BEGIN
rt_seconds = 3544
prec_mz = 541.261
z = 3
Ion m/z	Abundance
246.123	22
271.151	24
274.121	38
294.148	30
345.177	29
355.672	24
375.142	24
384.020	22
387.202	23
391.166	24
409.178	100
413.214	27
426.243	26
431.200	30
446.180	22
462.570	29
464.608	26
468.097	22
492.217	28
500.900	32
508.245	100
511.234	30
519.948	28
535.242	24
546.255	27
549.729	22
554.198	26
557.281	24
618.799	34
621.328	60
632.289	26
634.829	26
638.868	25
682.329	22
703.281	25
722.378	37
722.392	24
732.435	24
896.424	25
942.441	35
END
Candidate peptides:
1. SWLPQNC[+71.0371]TLVDM[+15.9949]K (prob. 99%)
Formula: C70H112N18O22S2
Intensity explained: 39%
Taxon: Homo sapiens
Residues the ladder does not order: S1-W2, P4-N6, M12-K13
Fragment ions:
246.123 → a(2)
274.121 → b(2)
294.148 → y(2)
345.177 → y(3)-CH4SO
387.202 → b(3)
391.166 → y(3)-H2O
409.178 → y(3)
508.245 → y(4)
621.328 → y(5)
722.378 → y(6)
896.424 → y(7)

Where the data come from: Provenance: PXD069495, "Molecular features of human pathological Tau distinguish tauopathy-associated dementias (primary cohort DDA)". Source organism: Homo sapiens. Sample details: material: cerebral cortex; clinical group: Alzheimer disease; extract: sarkosyl-insoluble fraction. The protease here was trypsin. Acquisition was done on timsTOF Pro.